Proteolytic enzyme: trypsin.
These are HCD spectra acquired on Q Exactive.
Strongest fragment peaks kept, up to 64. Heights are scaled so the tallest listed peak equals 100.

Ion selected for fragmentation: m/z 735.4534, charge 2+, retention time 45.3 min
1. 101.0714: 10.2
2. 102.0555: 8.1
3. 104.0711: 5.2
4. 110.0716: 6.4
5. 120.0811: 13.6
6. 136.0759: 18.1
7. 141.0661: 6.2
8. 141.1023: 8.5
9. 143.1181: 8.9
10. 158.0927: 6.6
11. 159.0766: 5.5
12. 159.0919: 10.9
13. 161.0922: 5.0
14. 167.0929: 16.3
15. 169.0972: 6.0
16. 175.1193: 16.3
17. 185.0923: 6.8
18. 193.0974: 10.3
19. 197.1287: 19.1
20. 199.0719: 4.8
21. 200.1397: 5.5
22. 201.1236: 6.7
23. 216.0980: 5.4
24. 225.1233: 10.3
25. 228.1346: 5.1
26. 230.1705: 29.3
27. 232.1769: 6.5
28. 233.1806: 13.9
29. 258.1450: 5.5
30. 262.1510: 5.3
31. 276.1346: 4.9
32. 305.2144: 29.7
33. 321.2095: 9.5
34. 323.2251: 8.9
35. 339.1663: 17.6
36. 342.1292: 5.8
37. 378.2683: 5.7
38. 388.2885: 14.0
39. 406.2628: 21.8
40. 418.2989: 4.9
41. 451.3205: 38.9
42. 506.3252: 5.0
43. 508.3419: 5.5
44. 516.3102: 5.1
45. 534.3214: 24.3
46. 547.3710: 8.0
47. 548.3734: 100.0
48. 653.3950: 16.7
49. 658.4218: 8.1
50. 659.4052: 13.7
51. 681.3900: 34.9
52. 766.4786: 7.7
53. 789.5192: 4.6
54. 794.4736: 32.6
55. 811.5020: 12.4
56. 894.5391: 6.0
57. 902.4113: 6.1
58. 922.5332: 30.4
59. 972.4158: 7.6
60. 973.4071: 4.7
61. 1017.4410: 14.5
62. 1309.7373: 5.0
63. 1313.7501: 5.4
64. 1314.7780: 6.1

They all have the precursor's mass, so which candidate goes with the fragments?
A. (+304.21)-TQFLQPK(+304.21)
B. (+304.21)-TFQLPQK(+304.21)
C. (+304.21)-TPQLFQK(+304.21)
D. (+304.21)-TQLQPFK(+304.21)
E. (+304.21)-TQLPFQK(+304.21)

A, sequence (+304.21)-TQFLQPK(+304.21). The number of matched b and y ions is 8 for A, 5 for B, 2 for C, 3 for D and 3 for E.

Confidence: 99%
Fragment ions:
  451.3205 y1
  548.3734 y2
  789.5192 y4
  406.2628 b1
  534.3214 b2
  681.3900 b3
  794.4736 b4
  922.5332 b5
  658.4218 y3-H2O
  659.4052 y3-NH3
  516.3102 b2-H2O
  378.2683 a1
  506.3252 a2
  653.3950 a3
  766.4786 a4
  894.5391 a5
  276.1346 int QF
  101.0714 imm. Q
  120.0811 imm. F
  305.2144 whole tag